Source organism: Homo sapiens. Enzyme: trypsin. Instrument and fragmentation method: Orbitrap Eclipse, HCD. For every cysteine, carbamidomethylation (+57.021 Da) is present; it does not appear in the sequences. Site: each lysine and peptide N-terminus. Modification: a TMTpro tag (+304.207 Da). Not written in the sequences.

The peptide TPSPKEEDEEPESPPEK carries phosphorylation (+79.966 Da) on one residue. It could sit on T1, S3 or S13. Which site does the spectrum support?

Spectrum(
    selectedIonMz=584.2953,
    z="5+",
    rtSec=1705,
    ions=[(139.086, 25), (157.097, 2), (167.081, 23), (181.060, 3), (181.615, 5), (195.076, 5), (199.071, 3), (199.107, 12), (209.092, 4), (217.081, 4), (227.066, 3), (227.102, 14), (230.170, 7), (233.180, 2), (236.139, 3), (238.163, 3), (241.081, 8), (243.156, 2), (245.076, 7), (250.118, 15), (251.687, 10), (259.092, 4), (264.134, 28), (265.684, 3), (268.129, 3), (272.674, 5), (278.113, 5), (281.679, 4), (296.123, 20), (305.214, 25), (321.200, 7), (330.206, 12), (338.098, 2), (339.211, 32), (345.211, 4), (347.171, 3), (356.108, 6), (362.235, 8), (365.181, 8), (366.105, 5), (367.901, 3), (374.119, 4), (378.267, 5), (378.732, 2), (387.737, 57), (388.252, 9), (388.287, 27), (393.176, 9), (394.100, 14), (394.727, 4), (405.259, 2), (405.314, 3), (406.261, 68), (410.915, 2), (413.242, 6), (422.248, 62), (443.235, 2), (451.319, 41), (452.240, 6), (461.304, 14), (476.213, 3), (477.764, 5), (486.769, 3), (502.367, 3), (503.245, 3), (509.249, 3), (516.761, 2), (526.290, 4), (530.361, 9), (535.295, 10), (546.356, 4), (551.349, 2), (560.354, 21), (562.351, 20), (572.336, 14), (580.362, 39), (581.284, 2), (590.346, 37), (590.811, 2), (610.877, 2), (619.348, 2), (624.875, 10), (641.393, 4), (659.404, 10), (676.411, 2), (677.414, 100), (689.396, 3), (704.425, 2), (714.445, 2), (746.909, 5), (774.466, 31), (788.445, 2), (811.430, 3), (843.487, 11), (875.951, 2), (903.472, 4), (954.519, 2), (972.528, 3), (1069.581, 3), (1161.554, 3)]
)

S13 accounts for b5 2+ at 560.354, b3 at 590.346 and b6 2+ at 624.875, which S3 cannot do. Compatible with b1 at 406.261, b5 2+ at 560.354 and b3 at 590.346: S13. Not compatible: T1. The site is S13, that is, TPSPKEEDEEPES[+79.9663]PPEK.

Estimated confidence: 0.99
Fragment annotation:
- 199.107: int EP-CO
- 209.092: int EP-H2O
- 217.081: int ED-CO
- 227.066: int ED-H2O
- 227.102: int EP
- 241.081: int EE-H2O
- 245.076: int ED
- 259.092: int EE
- 281.679: y2-H2O 2+
- 305.214: cleaved tag
- 330.206: y3-H2O 2+
- 339.211: y3 2+
- 356.108: int EED-H2O
- 374.119: int EED
- 378.267: a1
- 378.732: y4-H2O 2+
- 387.737: y4 2+
- 394.100: int PES[+79.9663]
- 406.261: b1
- 422.248: y5-H3PO4 2+
- 451.319: y1
- 486.769: y6-H3PO4 2+
- 502.367: int PK-CO
- 503.245: y16 5+
- 530.361: int PK
- 535.295: y7-H3PO4 2+
- 551.349: b5-H2O 2+
- 560.354: b5 2+
- 562.351: a3
- 572.336: b3-H2O
- 580.362: y2
- 590.346: b3
- 624.875: b6 2+
- 659.404: y3-H2O
- 677.414: y3
- 689.396: b7 2+
- 714.445: int PSPK
- 746.909: b8 2+
- 774.466: y4
- 788.445: int PKEE
- 811.430: b9 2+
- 843.487: y5-H3PO4
- 875.951: b10 2+
- 903.472: int PKEED
- 972.528: y6-H3PO4
- 1069.581: y7-H3PO4